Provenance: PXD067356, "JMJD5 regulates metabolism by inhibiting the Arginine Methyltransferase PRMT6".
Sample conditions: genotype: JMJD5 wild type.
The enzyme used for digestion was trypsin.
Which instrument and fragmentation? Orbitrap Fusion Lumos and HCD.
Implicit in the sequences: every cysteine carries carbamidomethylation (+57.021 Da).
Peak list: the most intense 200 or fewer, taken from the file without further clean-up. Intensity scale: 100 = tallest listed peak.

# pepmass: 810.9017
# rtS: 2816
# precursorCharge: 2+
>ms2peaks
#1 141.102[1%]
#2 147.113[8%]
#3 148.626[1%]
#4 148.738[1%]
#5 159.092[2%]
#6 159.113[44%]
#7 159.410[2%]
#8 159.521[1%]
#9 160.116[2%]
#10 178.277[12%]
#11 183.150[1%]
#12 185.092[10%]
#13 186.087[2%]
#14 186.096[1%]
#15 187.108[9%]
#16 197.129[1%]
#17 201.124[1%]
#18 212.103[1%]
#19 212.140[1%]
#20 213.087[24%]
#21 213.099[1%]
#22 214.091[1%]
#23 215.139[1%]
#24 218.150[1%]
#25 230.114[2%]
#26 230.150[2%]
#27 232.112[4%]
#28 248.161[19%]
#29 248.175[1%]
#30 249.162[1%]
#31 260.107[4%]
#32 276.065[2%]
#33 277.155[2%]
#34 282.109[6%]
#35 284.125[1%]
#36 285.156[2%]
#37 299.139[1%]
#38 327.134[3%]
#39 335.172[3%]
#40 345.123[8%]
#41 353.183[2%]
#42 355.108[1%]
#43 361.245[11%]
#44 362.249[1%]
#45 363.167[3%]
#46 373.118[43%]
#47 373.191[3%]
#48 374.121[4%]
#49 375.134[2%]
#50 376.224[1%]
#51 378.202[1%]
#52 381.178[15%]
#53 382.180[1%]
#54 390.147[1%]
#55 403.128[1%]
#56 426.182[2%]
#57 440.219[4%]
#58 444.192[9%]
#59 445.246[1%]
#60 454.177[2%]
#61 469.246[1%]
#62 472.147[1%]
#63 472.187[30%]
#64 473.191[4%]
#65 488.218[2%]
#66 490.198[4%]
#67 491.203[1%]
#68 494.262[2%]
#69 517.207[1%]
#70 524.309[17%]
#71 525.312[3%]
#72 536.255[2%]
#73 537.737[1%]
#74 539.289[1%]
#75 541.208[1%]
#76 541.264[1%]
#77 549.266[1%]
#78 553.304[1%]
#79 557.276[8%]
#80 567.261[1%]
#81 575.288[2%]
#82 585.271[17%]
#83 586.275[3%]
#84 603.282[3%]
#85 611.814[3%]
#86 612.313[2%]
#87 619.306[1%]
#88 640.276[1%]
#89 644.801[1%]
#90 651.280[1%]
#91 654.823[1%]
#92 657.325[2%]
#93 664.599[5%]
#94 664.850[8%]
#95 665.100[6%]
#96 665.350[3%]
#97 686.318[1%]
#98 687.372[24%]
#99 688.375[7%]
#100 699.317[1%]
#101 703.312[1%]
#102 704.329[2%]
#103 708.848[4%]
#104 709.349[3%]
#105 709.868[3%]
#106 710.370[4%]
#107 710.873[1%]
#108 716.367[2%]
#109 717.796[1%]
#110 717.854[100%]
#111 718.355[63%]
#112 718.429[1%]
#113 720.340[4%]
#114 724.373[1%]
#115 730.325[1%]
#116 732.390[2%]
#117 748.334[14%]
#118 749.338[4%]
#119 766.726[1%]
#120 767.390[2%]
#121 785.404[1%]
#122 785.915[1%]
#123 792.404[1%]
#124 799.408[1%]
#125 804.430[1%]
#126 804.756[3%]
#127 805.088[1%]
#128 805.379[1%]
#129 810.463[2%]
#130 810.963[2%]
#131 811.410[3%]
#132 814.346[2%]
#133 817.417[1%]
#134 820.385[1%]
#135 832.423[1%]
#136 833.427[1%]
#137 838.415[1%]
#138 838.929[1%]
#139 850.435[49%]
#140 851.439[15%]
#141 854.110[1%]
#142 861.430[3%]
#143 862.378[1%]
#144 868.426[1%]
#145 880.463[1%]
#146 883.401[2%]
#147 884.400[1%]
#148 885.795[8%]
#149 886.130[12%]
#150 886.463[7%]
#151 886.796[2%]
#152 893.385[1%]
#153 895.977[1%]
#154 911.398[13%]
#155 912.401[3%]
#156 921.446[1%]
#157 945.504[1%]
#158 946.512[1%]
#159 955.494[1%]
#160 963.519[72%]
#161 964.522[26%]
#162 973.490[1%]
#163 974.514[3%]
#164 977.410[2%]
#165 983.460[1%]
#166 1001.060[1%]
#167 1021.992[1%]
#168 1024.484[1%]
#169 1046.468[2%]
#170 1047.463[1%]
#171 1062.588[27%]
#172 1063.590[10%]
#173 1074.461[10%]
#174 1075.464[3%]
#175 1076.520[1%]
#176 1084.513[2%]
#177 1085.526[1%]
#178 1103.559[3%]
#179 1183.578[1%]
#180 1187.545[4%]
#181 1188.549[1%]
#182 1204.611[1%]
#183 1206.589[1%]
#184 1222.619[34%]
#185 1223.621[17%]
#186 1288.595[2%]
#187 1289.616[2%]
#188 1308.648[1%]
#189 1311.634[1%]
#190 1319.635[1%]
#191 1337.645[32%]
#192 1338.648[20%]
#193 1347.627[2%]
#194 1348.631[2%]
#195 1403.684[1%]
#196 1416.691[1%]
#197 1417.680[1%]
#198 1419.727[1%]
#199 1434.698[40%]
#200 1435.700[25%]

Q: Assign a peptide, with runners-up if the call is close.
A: SVPDCVLYYYLTK - very high

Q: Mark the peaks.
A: 147.113: y1; 248.161: y2; 361.245: y3; 524.309: y4; 687.372: y5; 850.435: y6; 963.519: y7; 1062.588: y8; 1222.619: y9; 611.814: y9 2+; 1337.645: y10; 1434.698: y11; 717.854: y11 2+; 767.390: y12 2+; 187.108: b2; 230.150: y2-H2O; 832.423: y6-H2O; 945.504: y7-H2O; 1204.611: y9-H2O; 1319.635: y10-H2O; 1416.691: y11-H2O; 708.848: y11-H2O 2+; 381.178: b4-H2O; 541.208: b5-H2O; 640.276: b6-H2O; 159.113: a2; 185.092: int(PD-CO); 197.129: int(VP); 213.087: int(PD); 215.139: int(LT); 232.112: int(CV-CO); 249.162: int(LY-CO); 260.107: int(CV); 276.065: int(DC); 277.155: int(LY); 299.139: int(YY-CO); 327.134: int(YY); 373.118: int(PDC); 373.191: int(CVL); 375.134: int(DCV); 376.224: int(VLY); 378.202: int(YLT); 440.219: int(LYY); 472.187: int(VPDC); 488.218: int(DCVL); 490.198: int(YYY); 536.255: int(CVLY); 539.289: int(VLYY); 541.264: int(YYLT); 585.271: int(PDCVL); 603.282: int(LYYY); 748.334: int(PDCVLY); 160.116: a2 iso1; 186.096: int(PD-CO) iso1; 214.091: int(PD) iso1; 362.249: y3 iso1; 374.121: int(PDC) iso1; 382.180: b4-H2O iso1; 473.191: int(VPDC) iso1; 491.203: int(YYY) iso1; 525.312: y4 iso1; 586.275: int(PDCVL) iso1; 612.313: y9 2+ iso1; 688.375: y5 iso1; 709.349: y11-H2O 2+ iso1; 718.355: y11 2+ iso1; 749.338: int(PDCVLY) iso1; 833.427: y6-H2O iso1; 851.439: y6 iso1; 946.512: y7-H2O iso1; 964.522: y7 iso1; 1063.590: y8 iso1; 1223.621: y9 iso1; 1338.648: y10 iso1; 1435.700: y11 iso1